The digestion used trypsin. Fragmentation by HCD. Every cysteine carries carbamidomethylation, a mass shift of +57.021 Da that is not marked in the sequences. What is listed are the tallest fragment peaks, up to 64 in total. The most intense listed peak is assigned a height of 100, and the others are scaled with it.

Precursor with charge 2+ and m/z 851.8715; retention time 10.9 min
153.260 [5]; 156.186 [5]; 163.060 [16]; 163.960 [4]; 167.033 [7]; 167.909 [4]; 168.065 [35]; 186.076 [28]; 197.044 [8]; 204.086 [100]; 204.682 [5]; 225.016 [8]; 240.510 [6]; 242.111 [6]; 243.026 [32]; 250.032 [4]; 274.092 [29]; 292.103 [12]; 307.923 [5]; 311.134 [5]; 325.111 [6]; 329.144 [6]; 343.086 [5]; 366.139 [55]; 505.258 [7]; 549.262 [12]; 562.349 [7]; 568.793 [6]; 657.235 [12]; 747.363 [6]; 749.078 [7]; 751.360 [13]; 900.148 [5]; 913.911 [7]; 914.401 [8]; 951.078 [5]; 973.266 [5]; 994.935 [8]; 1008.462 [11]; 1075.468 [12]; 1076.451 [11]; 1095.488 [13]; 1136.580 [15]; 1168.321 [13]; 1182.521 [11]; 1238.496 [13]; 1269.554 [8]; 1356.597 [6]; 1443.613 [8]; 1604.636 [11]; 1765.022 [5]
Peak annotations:
ion	m/z
b3-H2O	242.11
b4-H2O	329.14
y4	505.26
y6	747.36
y9	1008.46
y10	1095.49
y11	1182.52
y12	1269.55
y13	1356.60
y14	1443.61
Rank 1: ASTSSSSSSSSNQQTEK [0.90]
Intensity explained: 13%
Neutral mass: 1701.728 Da
Residues the ladder does not order: A1-T3, N12-Q13, Q14-K17